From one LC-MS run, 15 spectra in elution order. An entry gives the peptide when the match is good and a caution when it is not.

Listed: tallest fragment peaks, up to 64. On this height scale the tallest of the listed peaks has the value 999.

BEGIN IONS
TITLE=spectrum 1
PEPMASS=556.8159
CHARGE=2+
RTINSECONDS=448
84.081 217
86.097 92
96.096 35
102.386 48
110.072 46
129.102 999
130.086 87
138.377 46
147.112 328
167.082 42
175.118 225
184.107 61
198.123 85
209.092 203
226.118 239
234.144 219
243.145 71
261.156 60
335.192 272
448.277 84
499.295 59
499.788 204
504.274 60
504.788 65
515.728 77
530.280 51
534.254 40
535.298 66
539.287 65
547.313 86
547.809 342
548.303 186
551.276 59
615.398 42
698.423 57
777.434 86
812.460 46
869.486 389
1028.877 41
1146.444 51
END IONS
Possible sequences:
1. NKGNHIITSK selected as M+1 - 0.99
Modified residues: none | Calculated monoisotopic mass: 1110.6146 Da | Matched intensity: 68% | Order taken from the database: none
Ion assignments:
| m/z | ion |
|---|---|
| 129.10 | y1-18 |
| 869.49 | y8 |
| 547.81 | precursor-17^2 |
| 147.11 | y1 |
| 335.19 | y3 |
| 226.12 | b2-17 |
| 234.14 | y2 |
| 84.08 | K-17 immonium |
| 86.10 | L/I immonium |
| 130.09 | y1-17 |
| 777.43 | b7 |
| 547.31 | precursor-18^2 |
| 448.28 | y4 |
| 243.15 | b2 |
| 551.28 | b5 |
| 499.30 | y9^2 |
| 698.42 | y6 |
| 110.07 | H immonium |
| 812.46 | y7 |

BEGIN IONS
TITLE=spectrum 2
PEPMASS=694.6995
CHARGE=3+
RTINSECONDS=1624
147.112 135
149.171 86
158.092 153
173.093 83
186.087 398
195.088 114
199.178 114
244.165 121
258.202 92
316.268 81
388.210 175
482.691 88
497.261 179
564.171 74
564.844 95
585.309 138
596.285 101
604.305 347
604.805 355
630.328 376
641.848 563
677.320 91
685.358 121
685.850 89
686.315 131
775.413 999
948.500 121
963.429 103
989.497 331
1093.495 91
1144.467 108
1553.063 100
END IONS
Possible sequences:
1. NANVVKHETVDVPASNMKK selected as M+1 - 0.90
Modified residues: none | Calculated monoisotopic mass: 2080.0735 Da | Matched intensity: 52% | Order taken from the database: N1-A2, N3-T9, P13-K18
Ion assignments:
| m/z | ion |
|---|---|
| 775.41 | y7 |
| 186.09 | b2 |
| 604.81 | b11^2 M+1 |
| 604.31 | b11^2 |
| 989.50 | y9 |
| 497.26 | b9^2 |
| 388.21 | y7^2 |
| 158.09 | a2 |
| 147.11 | y1 |
| 948.50 | y17^2 |

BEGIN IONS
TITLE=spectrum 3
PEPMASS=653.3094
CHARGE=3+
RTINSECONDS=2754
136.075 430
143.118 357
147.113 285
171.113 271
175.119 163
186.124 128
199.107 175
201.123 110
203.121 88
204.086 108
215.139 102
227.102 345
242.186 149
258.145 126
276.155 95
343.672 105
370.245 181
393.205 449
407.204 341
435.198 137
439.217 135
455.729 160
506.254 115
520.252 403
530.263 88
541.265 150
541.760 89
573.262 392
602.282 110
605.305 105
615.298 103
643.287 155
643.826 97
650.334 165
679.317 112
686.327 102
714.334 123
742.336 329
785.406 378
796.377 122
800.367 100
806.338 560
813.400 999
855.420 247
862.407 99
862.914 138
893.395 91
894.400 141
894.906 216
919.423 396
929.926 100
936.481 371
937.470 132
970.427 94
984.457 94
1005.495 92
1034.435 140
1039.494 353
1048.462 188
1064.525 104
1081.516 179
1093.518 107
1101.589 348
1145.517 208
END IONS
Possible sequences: no reliable match

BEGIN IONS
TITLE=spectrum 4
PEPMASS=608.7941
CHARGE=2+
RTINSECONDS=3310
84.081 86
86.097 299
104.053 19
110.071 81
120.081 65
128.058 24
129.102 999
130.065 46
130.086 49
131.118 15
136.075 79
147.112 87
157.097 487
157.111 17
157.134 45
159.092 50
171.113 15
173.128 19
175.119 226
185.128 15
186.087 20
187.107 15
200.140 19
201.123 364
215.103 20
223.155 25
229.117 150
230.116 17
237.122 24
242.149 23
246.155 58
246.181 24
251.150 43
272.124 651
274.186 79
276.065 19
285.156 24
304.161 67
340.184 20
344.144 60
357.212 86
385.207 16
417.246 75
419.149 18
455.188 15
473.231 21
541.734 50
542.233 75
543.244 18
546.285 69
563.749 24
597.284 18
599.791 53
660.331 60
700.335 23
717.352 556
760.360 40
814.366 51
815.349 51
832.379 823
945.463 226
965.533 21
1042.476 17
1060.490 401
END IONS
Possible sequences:
1. GVDLDGNEVE[Methyl]R - 0.55
Ion assignments:
| m/z | ion |
|---|---|
| 129.10 | a2 |
| 832.38 | y7 |
| 272.12 | b3 |
| 717.35 | y6 |
| 157.10 | b2 |
| 1060.49 | y9 |
| 201.12 | int DL-28 |
| 86.10 | L/I immonium |
| 175.12 | y1 |
| 945.46 | y8 |
| 229.12 | int DL |
| 357.21 | a4 |
| 417.25 | y3 |
| 546.29 | y4 |
| 660.33 | y5 |
| 344.14 | int DLD |
| 599.79 | precursor-18^2 |
| 815.35 | y7-17 |
| 814.37 | y7-18 |
| 473.23 | y8^2 |
| 215.10 | int VD |
| 1042.48 | b10 |
| 385.21 | b4 |
| 187.11 | int VD-28 |

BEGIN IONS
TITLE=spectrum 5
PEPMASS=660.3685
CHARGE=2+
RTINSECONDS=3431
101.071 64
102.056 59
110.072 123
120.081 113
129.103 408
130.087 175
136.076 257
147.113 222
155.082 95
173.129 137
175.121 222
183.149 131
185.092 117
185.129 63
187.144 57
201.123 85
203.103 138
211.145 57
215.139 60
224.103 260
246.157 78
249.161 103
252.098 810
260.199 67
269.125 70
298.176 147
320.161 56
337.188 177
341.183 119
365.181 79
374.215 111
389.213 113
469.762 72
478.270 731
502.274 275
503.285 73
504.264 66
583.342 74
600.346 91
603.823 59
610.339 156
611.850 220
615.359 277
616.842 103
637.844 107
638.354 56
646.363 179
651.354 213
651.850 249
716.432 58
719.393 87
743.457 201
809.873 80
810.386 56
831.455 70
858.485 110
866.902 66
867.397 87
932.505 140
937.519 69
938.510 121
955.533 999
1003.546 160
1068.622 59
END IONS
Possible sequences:
1. TTIATDTIINQK selected as M+1 - 0.99
Modified residues: none | Calculated monoisotopic mass: 1317.7140 Da | Matched intensity: 25% | Order taken from the database: T7-I9, N10-Q11
Ion assignments:
| m/z | ion |
|---|---|
| 129.10 | y1-18 |
| 502.27 | y9^2 |
| 651.85 | precursor-17^2 M+1 |
| 147.11 | y1 |
| 651.35 | precursor-17^2 |
| 130.09 | y1-17 |
| 1003.55 | y9 |
| 298.18 | b3-18 |
| 932.51 | y8 |
| 203.10 | b2 |
| 185.09 | b2-18 |
| 389.21 | y3 |
| 831.46 | y7 |
| 101.07 | Q immonium |
| 716.43 | y6 |

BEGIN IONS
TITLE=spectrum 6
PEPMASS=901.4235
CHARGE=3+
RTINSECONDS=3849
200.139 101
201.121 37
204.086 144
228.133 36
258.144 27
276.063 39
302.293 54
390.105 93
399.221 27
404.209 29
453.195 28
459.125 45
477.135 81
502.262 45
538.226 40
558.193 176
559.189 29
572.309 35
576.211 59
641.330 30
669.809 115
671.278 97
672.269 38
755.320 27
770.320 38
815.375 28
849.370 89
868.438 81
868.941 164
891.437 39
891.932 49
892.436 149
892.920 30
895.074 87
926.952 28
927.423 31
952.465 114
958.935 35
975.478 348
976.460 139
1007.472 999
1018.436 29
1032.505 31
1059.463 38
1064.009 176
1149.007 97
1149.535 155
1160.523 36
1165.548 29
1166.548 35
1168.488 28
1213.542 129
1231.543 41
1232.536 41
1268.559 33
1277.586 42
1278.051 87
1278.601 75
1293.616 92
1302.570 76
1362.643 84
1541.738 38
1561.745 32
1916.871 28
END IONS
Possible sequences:
1. NLAAGRPAEFGYDGYDRNLTDEQK selected as M+2 - 0.80
Ion assignments:
| m/z | ion |
|---|---|
| 1213.54 | b22^2 |
| 669.81 | y11^2 |
| 200.14 | a2 |
| 1149.01 | b21^2 |
| 1293.62 | y23^2 |
| 849.37 | b16^2 |
| 895.07 | precursor-17^3 |
| 1362.64 | b13 |
| 502.26 | y8^2 |
| 1277.59 | b23^2 |
| 1059.46 | y18^2 |
| 228.13 | b2 |
| 1268.56 | b23-18^2 |
| 927.42 | b17^2 |
| 404.21 | y3 |
| 258.14 | y2-17 |

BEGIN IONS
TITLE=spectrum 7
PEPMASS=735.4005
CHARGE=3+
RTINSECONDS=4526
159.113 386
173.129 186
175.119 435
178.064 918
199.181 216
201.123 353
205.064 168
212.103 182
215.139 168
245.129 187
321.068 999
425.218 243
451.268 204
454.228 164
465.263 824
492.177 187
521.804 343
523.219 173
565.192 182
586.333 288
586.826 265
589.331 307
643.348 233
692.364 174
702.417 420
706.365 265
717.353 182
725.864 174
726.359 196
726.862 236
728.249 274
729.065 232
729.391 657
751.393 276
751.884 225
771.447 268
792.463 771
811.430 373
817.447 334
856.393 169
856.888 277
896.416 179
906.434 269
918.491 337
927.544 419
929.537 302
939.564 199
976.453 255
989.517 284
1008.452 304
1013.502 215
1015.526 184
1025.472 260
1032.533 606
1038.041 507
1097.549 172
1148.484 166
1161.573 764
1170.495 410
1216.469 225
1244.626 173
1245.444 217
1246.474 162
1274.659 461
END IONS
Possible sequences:
1. KPNIEPLHLENTDIALTER selected as M+1 - 0.99
Modified residues: none | Calculated monoisotopic mass: 2202.1644 Da | Matched intensity: 47% | Order taken from the database: N3-E5, P6-L7, A15-E18
Ion assignments:
| m/z | ion |
|---|---|
| 465.26 | b8^2 |
| 792.46 | b7 |
| 1161.57 | y10 |
| 729.39 | precursor-17^3 |
| 1032.53 | y9 |
| 1038.04 | y18^2 |
| 1274.66 | y11 |
| 175.12 | y1 |
| 702.42 | y6 |
| 811.43 | y14^2 |
| 521.80 | b9^2 |
| 918.49 | y8 |
| 817.45 | y7 |
| 589.33 | y5 |
| 586.33 | b10^2 |
| 989.52 | y17^2 |
| 751.39 | b13^2 |
| 706.37 | y12^2 |
| 643.35 | b11^2 |
| 729.07 | precursor-18^3 |
| 212.10 | int PN |
| 692.36 | y18^3 |
| 215.14 | int LT |
| 454.23 | int PNIE |

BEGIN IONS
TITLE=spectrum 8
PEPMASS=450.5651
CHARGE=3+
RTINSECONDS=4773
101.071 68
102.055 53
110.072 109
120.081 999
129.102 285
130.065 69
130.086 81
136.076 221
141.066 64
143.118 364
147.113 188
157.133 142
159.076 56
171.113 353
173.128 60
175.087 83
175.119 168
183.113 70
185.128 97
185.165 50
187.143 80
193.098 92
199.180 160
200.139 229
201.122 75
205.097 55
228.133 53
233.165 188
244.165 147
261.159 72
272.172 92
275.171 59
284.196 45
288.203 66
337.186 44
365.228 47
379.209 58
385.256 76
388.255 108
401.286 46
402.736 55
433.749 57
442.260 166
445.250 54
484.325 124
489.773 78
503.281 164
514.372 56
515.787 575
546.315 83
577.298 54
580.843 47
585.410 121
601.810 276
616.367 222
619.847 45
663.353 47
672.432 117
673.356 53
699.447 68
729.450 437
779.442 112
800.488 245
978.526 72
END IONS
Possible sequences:
1. FGDPEAQVVLPR + a sodium ion in place of a proton (+21.982 Da) (site open) - 0.90
Ion assignments:
| m/z | ion |
|---|---|
| 120.08 | F immonium |
| 515.79 | y9^2 |
| 601.81 | y11^2 |
| 175.12 | y1 |
| 484.33 | y4 |
| 272.17 | y2 |
| 385.26 | y3 |
| 101.07 | Q immonium |
| 205.10 | b2 |

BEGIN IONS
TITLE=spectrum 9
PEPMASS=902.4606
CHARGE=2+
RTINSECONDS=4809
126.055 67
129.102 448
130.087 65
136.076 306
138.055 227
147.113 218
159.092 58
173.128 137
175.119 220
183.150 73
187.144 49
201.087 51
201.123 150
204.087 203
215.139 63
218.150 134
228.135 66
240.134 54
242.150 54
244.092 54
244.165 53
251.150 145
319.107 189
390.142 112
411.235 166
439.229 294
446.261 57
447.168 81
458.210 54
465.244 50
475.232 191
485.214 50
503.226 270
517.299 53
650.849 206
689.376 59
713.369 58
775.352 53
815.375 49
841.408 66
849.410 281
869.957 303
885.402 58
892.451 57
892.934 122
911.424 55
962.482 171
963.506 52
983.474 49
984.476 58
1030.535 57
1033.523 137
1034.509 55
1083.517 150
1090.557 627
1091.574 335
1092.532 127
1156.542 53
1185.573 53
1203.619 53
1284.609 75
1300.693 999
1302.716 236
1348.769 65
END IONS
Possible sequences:
1. ALGGGM[Oxidation]PIGAIC[Carbamidomethyl]ATAEVAK selected as M+1 - 0.99
Modified residues: oxidation on M6 and carbamidomethylation on C12 | Calculated monoisotopic mass: 1801.9066 Da | Matched intensity: 58% | Order taken from the database: A1-G3, G4-M6, E16-V17
Ion assignments:
| m/z | ion |
|---|---|
| 1300.69 | y13 |
| 1090.56 | y11 |
| 129.10 | y1-18 |
| 869.96 | precursor-64^2 |
| 439.23 | b6-64 |
| 849.41 | y8 |
| 503.23 | b6 |
| 147.11 | y1 |
| 650.85 | y13^2 |
| 475.23 | a6 |
| 319.11 | int GGGM[Oxidation] |
| 962.48 | y9 |
| 201.12 | y2-17 |
| 1033.52 | y10 |
| 218.15 | y2 |
| 228.14 | int LGG |
| 841.41 | b10 |
| 130.09 | y1-17 |
| 689.38 | y7 |
| 713.37 | b8 |
| 446.26 | y4 |
| 242.15 | b3 |
| 1203.62 | y12 |
| 517.30 | y5 |
| 1185.57 | b13 |
| 201.09 | int AE |
| 485.21 | b6-18 |

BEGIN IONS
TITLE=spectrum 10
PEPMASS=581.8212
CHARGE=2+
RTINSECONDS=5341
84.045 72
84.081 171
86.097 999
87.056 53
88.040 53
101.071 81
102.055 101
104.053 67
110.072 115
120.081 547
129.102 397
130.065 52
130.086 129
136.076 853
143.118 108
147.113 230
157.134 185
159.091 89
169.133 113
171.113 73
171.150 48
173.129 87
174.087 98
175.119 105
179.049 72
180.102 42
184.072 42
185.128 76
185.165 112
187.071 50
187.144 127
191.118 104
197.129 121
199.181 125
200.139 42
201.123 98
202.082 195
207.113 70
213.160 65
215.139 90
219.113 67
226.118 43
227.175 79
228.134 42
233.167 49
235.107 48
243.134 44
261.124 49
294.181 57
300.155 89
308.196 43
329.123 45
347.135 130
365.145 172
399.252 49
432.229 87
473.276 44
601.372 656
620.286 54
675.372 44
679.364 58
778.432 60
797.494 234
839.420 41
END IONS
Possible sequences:
1. NSYPVPPIFK selected as M+1 - 0.99
Modified residues: none | Calculated monoisotopic mass: 1160.6230 Da | Matched intensity: 62% | Order taken from the database: N1-S2, P4-V5, P6-I8
Ion assignments:
| m/z | ion |
|---|---|
| 86.10 | L/I immonium |
| 136.08 | Y immonium |
| 601.37 | y5 |
| 120.08 | F immonium |
| 129.10 | y1-18 |
| 797.49 | y7 |
| 147.11 | y1 |
| 202.08 | b2 |
| 365.15 | b3 |
| 84.08 | K-17 immonium |
| 347.14 | b3-18 |
| 130.09 | y1-17 |
| 197.13 | int PV |
| 169.13 | int PV-28 |
| 174.09 | a2 |
| 294.18 | y2 |
| 87.06 | a1 |
| 261.12 | int YP |
| 399.25 | y7^2 |
| 308.20 | int PPI |
| 184.07 | b2-18 |

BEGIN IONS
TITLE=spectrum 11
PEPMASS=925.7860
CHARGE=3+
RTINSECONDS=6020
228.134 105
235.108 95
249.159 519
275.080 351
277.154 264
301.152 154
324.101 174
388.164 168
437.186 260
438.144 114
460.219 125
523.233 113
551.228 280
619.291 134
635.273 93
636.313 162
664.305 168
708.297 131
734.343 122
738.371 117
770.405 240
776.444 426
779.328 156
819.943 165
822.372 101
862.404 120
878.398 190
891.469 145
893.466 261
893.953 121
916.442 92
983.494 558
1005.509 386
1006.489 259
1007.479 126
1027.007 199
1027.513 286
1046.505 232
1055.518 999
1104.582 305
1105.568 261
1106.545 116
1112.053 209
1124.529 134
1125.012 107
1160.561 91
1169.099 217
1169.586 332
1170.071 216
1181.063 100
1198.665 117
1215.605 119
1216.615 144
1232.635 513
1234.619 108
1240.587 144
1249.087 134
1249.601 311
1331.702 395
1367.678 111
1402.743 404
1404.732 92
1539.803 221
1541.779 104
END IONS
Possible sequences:
1. NSVILNDVYLGDNTHIENC[Carbamidomethyl]IVESR selected as M+1 - 0.50
Ion assignments:
| m/z | ion |
|---|---|
| 1006.49 | b18^2 |
| 301.15 | b3 |
| 1124.53 | y19^2 |
| 738.37 | b7-18 |
| 822.37 | y14^2 |
| 1181.06 | y20^2 |

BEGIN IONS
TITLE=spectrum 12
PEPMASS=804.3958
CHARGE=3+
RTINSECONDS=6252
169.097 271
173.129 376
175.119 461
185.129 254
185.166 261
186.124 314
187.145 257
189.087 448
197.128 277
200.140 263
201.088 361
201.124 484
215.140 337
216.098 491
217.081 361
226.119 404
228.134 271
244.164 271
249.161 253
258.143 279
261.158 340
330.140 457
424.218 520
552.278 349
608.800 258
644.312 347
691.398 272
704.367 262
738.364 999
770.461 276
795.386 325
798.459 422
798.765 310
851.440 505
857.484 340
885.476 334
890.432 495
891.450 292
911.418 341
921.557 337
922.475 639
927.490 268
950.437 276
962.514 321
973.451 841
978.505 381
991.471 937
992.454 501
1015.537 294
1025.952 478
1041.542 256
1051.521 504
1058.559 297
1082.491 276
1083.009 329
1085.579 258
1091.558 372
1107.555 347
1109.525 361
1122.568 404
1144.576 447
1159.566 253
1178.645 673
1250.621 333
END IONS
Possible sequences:
1. KAFDELGETPAGAAEAIWQYNK selected as M+2 - 0.99
Modified residues: none | Calculated monoisotopic mass: 2408.1648 Da | Matched intensity: 35% | Order taken from the database: K1-A2, F3-L6, G7-E8, P10-A11, N21-K22
Ion assignments:
| m/z | ion |
|---|---|
| 738.36 | y5 |
| 991.47 | b9 |
| 973.45 | b9-18 |
| 922.48 | y7 |
| 424.22 | y3 |
| 851.44 | y6 |
| 1051.52 | y8 |
| 890.43 | b8 |
| 1122.57 | y9 |
| 226.12 | int PAG |
| 552.28 | y4 |
| 644.31 | b13^2 |
| 261.16 | y2 |
| 1250.62 | y11 |
| 200.14 | b2 |
| 704.37 | b6 |
| 608.80 | b12^2 |
| 1159.57 | b11 |

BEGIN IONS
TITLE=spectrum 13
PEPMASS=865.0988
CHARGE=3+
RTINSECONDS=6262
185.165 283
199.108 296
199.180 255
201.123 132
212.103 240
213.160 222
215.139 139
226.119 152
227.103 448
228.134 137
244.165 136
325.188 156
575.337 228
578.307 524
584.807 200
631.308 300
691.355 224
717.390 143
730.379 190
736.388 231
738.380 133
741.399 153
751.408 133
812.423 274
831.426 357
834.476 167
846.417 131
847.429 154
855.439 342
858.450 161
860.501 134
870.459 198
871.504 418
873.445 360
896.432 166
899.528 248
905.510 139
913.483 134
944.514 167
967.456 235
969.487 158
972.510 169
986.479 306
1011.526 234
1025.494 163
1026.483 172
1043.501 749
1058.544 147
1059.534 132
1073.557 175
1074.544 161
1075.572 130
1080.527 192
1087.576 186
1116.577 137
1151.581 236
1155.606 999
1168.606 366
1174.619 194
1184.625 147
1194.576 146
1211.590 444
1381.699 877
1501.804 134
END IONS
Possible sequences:
1. FLHTLENMGPAPEPNLTVFYSSK selected as M+1 - 0.99
Modified residues: none | Calculated monoisotopic mass: 2591.2730 Da | Matched intensity: 49% | Order taken from the database: F1-E6, P10-A11, P12-E13, P14-N15, F19-K23
Ion assignments:
| m/z | ion |
|---|---|
| 1155.61 | y10 |
| 1381.70 | y12 |
| 1043.50 | b9 |
| 578.31 | y10^2 |
| 227.10 | int PE |
| 1211.59 | b11 |
| 831.43 | y7 |
| 855.44 | b7 |
| 986.48 | b8 |
| 631.31 | y5 |
| 199.11 | int PE-28 |
| 212.10 | int PN |
| 691.36 | y12^2 |
| 730.38 | y6 |
| 1026.48 | b9-17 |
| 944.51 | y8 |
| 1025.49 | b9-18 |
| 325.19 | int PNL |
| 741.40 | b6 |
| 226.12 | int GPA |
| 215.14 | int TL |
| 228.13 | int NL |
| 201.12 | int TV |

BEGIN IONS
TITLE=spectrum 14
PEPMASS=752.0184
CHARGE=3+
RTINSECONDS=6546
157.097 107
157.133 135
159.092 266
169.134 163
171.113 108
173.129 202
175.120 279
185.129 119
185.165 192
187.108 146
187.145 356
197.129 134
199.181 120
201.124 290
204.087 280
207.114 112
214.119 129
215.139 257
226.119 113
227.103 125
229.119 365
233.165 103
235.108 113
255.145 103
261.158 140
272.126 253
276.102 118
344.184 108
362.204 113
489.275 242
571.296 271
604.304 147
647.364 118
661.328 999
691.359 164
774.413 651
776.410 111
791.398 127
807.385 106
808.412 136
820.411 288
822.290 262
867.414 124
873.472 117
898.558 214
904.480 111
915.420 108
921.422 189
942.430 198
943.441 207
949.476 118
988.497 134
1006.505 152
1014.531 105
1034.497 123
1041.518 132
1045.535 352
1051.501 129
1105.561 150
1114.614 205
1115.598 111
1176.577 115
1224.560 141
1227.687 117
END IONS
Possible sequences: no peptide assigned

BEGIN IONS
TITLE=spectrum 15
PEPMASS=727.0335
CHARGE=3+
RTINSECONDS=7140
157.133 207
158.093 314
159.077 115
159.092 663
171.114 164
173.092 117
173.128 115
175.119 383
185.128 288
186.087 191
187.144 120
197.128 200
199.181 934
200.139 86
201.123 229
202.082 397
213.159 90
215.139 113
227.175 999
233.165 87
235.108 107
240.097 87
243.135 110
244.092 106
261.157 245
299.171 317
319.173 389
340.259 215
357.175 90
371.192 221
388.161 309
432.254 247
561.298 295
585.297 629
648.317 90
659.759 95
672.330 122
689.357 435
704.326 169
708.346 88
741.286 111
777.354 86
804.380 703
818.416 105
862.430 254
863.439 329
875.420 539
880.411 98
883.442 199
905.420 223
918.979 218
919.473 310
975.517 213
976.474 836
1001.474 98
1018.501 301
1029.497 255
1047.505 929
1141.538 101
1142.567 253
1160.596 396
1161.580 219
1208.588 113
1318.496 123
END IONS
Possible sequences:
1. SNWFLEQIIATADQEIGSR selected as M+1 - 0.99
Modified residues: none | Calculated monoisotopic mass: 2177.0753 Da | Matched intensity: 67% | Order taken from the database: S1-N2, F4-L5, G17-S18
Ion assignments:
| m/z | ion |
|---|---|
| 227.18 | int II |
| 199.18 | int II-28 |
| 1047.51 | y10 |
| 976.47 | y9 |
| 804.38 | y7 |
| 159.09 | W immonium |
| 875.42 | y8 |
| 689.36 | y6 |
| 202.08 | b2 |
| 1160.60 | y11 |
| 319.17 | y3 |
| 175.12 | y1 |
| 158.09 | y1-17 |
| 388.16 | b3 |
| 1018.50 | b8 |
| 561.30 | y5 |
| 185.13 | int IA |
| 1029.50 | y10-18 |
| 1142.57 | y11-18 |
| 432.25 | y4 |
| 905.42 | b7 |
| 371.19 | int LEQ |
| 157.13 | int IA-28 |
| 171.11 | int IG |
| 672.33 | y6-17 |
| 173.09 | int AT |
| 215.14 | int LE-28 |
| 243.14 | int LE |
| 244.09 | int DQ |
| 1001.47 | b8-17 |
| 648.32 | b5 |
| 777.35 | b6 |

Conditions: Protease for the digest: trypsin.